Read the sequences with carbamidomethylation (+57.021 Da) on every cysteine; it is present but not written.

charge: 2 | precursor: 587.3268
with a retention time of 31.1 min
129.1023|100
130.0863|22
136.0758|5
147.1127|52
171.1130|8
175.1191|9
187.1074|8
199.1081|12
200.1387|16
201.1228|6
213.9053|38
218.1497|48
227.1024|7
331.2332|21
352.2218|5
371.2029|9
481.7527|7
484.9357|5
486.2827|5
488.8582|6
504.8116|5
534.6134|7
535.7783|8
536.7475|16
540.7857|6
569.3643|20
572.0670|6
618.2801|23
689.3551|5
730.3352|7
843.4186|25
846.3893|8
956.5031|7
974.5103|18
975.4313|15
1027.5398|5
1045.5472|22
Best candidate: KAGENETIIAK
ID confidence: 99%
Alternative assignments: none close
Modified residues: none; Molecular formula: C50H88N14O18; Backbone bonds with an ion: 6 of 10; From protein: U6 snRNA (guanine-N(2))-methyltransferase THUMPD2 (Thumpd2, Q9CZB3); Organism: Mus musculus; Stretches of unproven order: G3-T7
Identified fragments:
m/z 129.1023: y1-H2O
m/z 130.0863: y1-NH3
m/z 147.1127: y1
m/z 200.1387: b2
m/z 201.1228: y2-NH3
m/z 218.1497: y2
m/z 331.2332: y3
m/z 730.3352: b7
m/z 843.4186: b8
m/z 956.5031: b9
m/z 974.5103: y9
m/z 1027.5398: b10
m/z 1045.5472: y10

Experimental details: Organism: Mus musculus. Digestion enzyme: trypsin. Measurements were performed with Q Exactive HF as the instrument.